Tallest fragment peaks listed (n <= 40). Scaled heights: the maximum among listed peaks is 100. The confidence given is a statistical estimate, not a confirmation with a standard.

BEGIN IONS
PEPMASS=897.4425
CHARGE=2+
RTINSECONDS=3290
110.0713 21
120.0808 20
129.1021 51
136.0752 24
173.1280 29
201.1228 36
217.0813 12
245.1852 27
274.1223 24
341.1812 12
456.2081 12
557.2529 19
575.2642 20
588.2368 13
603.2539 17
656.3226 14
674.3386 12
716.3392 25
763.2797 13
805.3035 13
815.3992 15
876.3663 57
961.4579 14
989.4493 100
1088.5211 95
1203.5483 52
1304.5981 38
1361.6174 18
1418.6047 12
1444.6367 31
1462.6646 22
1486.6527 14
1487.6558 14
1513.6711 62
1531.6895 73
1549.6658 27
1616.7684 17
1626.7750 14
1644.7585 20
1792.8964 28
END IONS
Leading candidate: LC[Carbamidomethyl]KGGC[Carbamidomethyl]EAIVDTGTSLL
Posterior probability: 0.99
PTMs: carbamidomethylation on C2 and carbamidomethylation on C6 | Theoretical neutral mass: 1792.8699 Da | Error: +0.3 ppm | Precursor neutral mass: 1792.870 Da | Order not fixed by the main ion series: L1-C2, K3-A8
What each peak is:
m/z 173.1280: int SL-CO
m/z 201.1228: int SL
m/z 217.0813: int DT
m/z 245.1852: y2+
m/z 274.1223: b2+
m/z 876.3663: b8+
m/z 961.4579: a9+
m/z 989.4493: b9+
m/z 1088.5211: b10+
m/z 1203.5483: b11+
m/z 1304.5981: b12+
m/z 1361.6174: b13+
m/z 1444.6367: b14-H2O+
m/z 1462.6646: b14+
m/z 1531.6895: b15-H2O+
m/z 1644.7585: b16-H2O+

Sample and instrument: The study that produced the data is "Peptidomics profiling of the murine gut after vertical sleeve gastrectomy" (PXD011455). Derived from Mus musculus. Recorded for this sample: extract: 80% acetonitrile supernatant, HLB solid phase extraction, reduced and alkylated peptides. There was no protease digestion in this experiment. Measured on Q Exactive.